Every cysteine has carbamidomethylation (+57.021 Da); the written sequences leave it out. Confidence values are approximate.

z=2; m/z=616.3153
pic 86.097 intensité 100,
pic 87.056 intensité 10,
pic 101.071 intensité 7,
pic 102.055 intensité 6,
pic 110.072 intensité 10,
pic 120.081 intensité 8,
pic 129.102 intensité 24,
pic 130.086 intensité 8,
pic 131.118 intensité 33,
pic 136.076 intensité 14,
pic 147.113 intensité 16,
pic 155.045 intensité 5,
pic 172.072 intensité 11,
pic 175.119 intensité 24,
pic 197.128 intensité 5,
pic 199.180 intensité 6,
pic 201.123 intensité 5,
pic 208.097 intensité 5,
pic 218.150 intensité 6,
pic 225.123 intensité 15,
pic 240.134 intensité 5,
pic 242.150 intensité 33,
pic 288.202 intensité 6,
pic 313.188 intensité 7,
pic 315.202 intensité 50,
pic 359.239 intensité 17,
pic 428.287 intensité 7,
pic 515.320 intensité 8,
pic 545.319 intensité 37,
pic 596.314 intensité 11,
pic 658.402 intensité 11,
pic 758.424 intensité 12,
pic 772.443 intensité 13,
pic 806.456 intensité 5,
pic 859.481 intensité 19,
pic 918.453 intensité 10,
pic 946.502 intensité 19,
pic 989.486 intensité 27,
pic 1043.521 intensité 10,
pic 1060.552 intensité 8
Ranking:
1. GNNSSNIWALR, high
Molecular formula: C52H82N18O17 | Share of listed intensity explained: 46% | Bond coverage: 9 of 10 | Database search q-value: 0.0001 | Neutral mass: 1230.616 Da | Residues whose order the peaks leave open: G1-N2
Identified fragments: 86.097 [L/I immonium] | 545.319 [y4] | 175.119 [y1] | 859.481 [y7] | 946.502 [y8] | 359.239 [y3] | 772.443 [y6] | 658.402 [y5] | 172.072 [b2] | 1043.521 [y9-NH3] | 87.056 [N immonium] | 1060.552 [y9] | 288.202 [y2] | 155.045 [b2-NH3]

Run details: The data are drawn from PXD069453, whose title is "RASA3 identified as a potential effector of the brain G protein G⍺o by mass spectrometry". Sample organism: Mus musculus. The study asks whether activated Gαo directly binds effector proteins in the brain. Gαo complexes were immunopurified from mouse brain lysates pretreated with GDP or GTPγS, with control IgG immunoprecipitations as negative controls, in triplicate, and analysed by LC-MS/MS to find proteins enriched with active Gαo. Sample conditions: material: whole brain lysate immunoprecipitate; treatment: control IgG IP; extract: gel plug in-gel tryptic digest. Enzyme: trypsin. The experiment used Q Exactive Plus as its mass spectrometer.